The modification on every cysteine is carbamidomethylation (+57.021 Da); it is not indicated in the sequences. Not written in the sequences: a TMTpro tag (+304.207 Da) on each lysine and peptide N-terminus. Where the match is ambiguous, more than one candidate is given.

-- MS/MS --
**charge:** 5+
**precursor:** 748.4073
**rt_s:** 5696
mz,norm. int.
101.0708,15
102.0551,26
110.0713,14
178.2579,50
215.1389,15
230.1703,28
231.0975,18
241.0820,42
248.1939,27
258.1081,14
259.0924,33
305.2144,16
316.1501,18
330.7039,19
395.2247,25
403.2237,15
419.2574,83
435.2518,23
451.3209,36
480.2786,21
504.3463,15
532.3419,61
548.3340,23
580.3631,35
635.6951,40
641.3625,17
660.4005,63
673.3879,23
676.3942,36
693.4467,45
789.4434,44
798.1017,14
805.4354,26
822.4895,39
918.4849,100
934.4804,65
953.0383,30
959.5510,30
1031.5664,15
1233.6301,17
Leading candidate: unknown
Precursor neutral mass: 3737.000 Da

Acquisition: Biological source: Mus musculus. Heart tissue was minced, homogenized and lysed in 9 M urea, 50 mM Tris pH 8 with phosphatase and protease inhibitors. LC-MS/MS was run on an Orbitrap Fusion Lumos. The sample: material: heart. Digestion protease: trypsin. Fragmentation was carried out by HCD, with Orbitrap Fusion Lumos as the instrument.